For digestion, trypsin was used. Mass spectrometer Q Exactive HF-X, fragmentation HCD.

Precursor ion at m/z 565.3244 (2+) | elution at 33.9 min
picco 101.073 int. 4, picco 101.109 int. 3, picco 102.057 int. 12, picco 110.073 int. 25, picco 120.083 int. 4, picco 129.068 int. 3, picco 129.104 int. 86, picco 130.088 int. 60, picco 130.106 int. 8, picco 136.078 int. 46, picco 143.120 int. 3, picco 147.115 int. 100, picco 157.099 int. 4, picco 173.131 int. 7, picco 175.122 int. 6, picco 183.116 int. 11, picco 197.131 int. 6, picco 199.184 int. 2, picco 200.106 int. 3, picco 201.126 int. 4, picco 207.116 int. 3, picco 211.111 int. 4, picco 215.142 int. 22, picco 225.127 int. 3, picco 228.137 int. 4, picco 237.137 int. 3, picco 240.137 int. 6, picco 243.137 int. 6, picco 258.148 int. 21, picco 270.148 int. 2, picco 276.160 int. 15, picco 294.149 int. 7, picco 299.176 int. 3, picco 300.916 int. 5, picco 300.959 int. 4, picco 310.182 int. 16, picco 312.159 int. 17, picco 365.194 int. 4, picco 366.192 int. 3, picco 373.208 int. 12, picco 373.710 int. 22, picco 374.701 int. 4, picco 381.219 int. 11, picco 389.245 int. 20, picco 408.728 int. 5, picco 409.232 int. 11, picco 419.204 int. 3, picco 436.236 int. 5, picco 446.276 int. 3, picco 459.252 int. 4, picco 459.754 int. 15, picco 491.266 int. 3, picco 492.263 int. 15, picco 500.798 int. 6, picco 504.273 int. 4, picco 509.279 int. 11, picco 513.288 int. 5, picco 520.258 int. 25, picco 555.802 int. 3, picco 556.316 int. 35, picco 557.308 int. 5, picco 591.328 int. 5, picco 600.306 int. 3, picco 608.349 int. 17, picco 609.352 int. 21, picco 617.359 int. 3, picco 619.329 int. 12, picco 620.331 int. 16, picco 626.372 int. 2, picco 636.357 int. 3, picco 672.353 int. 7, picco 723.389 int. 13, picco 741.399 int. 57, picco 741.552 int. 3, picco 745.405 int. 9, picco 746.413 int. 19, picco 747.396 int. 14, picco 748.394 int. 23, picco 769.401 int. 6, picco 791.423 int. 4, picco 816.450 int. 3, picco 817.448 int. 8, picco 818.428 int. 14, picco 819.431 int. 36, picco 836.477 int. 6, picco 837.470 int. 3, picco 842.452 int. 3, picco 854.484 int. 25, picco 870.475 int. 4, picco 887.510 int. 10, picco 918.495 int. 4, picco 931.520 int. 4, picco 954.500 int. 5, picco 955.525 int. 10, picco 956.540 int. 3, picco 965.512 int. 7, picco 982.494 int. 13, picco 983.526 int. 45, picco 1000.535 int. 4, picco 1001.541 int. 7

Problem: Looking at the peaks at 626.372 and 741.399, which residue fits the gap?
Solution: Subtraction gives 115.027, which matches the residue mass of aspartate (D) (115.027).

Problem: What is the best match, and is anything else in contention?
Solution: {"EINRLDLEK": "very strong"}

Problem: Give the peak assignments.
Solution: y1 (147.115), y2 (276.160), y3 (389.245), y4 (504.273), y5 (617.359), y7 (887.510), y8(2+) (500.798), b2 (243.137), b4 (513.288), b5 (626.372), b6 (741.399), b7 (854.484), b8 (983.526), b8(2+) (492.263), y1-18 (129.104), y1-17 (130.088), y2-18 (258.148), y7-17 (870.475), b2-18 (225.127), b6-18 (723.389), b7-18 (836.477), b8-18 (965.512), a1 (102.057), a2 (215.142), prec-18(2+) (556.316), IN internal (228.137), immonium K (101.109), y1-18 isotope (130.106)

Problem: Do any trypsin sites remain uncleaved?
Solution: The enzyme failed to cut after R4, giving a count of 1.

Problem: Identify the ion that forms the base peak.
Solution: Peak m/z 147.115 -> y1: the last residue (K), charge 1+.

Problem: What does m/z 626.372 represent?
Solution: The ion observed at m/z 626.372 is b5. It represents the first 5 residues (EINRL), charge 1+.

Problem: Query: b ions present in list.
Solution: b2, b4, b5, b6, b7 and b8.